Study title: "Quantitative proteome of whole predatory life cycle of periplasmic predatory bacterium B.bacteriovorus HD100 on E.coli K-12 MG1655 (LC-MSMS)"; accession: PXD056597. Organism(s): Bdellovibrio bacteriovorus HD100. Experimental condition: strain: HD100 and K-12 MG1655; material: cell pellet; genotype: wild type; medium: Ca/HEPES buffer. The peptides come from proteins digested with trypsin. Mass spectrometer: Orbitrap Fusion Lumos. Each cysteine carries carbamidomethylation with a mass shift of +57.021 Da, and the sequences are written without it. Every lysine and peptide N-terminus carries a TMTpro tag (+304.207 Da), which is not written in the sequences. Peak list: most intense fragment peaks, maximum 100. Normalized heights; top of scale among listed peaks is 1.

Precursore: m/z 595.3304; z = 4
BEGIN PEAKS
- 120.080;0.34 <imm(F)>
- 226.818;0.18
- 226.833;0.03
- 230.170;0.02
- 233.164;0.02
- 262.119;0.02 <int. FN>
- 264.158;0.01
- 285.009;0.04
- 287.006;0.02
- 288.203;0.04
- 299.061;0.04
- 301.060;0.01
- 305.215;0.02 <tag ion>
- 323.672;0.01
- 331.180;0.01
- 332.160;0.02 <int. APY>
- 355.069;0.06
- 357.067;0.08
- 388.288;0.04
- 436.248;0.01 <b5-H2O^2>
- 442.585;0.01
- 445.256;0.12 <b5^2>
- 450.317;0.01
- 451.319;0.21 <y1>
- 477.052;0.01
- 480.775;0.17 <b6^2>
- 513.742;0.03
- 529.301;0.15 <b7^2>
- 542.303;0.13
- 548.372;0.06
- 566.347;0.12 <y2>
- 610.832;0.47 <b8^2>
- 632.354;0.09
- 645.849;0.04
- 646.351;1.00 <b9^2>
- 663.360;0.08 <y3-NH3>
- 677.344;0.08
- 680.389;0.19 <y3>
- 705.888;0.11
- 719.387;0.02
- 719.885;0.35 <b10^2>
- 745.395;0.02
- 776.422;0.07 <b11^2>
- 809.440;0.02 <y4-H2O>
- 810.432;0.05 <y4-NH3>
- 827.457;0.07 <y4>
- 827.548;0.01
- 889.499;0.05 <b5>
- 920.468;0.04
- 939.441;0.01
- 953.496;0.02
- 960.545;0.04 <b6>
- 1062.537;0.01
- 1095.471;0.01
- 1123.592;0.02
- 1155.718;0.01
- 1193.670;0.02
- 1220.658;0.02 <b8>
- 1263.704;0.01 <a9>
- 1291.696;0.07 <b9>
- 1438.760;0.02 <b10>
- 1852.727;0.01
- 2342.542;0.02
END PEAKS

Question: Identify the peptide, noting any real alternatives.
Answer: RIAEDAPYAFLFNDK
Certainty: 0.99

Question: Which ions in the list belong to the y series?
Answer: y1, y2, y3 and y4.